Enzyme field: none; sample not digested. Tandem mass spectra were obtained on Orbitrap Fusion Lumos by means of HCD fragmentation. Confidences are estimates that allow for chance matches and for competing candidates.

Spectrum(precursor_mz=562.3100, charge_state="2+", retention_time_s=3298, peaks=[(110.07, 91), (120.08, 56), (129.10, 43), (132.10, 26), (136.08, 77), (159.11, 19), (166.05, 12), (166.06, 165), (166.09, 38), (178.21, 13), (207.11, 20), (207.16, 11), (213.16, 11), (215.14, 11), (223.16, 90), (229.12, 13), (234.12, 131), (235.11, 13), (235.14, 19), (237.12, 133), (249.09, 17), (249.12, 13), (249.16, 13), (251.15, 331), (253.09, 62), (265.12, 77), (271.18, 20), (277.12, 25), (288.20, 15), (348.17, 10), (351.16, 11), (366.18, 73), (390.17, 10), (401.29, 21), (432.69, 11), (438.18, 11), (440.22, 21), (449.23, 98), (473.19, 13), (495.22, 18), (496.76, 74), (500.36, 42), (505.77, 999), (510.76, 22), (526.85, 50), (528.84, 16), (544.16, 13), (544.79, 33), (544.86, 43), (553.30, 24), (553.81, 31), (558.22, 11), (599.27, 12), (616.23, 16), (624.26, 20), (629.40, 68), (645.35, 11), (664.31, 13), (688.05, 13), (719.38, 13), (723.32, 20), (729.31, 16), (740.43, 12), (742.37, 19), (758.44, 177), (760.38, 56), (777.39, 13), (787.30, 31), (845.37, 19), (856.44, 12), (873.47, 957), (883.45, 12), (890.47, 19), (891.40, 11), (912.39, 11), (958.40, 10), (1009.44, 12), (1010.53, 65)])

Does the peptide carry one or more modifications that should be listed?
None.

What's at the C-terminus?
That is leucine or isoleucine (L/I).

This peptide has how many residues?
Its length is 9 residues.

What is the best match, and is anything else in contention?
IHDEEVLRL, confident

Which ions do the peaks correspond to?
505.77 → y8 2+
873.47 → y7
251.15 → b2
758.44 → y6
110.07 → Imm-H
223.16 → a2
496.76 → b8 2+
366.18 → b3
629.40 → y5
1010.53 → y8
253.09 → int. HD
500.36 → y4
553.81 → p-H2O 2+ iso1
132.10 → y1
553.30 → p-H2O 2+
401.29 → y3
723.32 → b6
271.18 → y2-NH3
624.26 → b5
495.22 → b4
288.20 → y2
229.12 → int. EV
473.19 → int. DEEV
740.43 → y6-H2O
856.44 → y7-NH3
213.16 → int. VL
348.17 → b3-H2O